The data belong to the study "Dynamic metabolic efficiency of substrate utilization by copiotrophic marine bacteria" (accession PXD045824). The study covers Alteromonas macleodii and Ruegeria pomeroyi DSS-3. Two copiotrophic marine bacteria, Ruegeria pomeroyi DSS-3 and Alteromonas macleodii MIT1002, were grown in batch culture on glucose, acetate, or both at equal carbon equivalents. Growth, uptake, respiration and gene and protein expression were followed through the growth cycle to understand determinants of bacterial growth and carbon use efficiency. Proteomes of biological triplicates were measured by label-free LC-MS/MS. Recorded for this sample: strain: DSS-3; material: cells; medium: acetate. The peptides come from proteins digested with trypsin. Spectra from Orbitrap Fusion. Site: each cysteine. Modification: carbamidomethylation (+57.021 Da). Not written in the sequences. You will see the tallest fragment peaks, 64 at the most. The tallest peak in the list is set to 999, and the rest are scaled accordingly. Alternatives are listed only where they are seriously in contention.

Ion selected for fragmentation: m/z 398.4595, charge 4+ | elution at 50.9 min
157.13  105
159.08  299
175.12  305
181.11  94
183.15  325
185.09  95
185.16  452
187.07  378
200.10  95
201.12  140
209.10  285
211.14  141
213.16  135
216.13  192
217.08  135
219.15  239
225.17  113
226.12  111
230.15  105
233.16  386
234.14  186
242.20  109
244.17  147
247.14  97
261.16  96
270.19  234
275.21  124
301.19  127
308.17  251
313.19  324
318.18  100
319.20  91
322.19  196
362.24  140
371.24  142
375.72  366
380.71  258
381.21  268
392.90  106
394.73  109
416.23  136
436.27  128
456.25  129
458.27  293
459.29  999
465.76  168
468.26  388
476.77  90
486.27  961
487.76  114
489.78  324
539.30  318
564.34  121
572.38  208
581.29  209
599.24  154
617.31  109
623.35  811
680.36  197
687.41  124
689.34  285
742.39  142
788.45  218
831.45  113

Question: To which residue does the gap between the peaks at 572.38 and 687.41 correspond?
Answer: That is a gap of 115.03, so it matches aspartate (D) (residue mass 115.03).

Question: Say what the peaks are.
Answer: y4^2 (230.15), a2 (242.20), b2 (270.19), y2 (275.21), internal PSK (313.19), y3 (362.24), a3 (371.24), y7^2 (394.73), a4 (458.27), y4 (459.29), b4-H2O (468.26), b4 (486.27), y9^2 (487.76), y5 (572.38), b5 (617.31), y6 (687.41), y7 (788.45)

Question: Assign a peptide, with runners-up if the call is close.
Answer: RLESMGETDIPSKK
Confidence: confident, 99%

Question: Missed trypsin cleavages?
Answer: Yes, 2; the enzyme did not cut after R1 and K13.

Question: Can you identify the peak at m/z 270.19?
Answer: At m/z 270.19 the ion is b2, which denotes the first 2 residues (RL), charge 1+.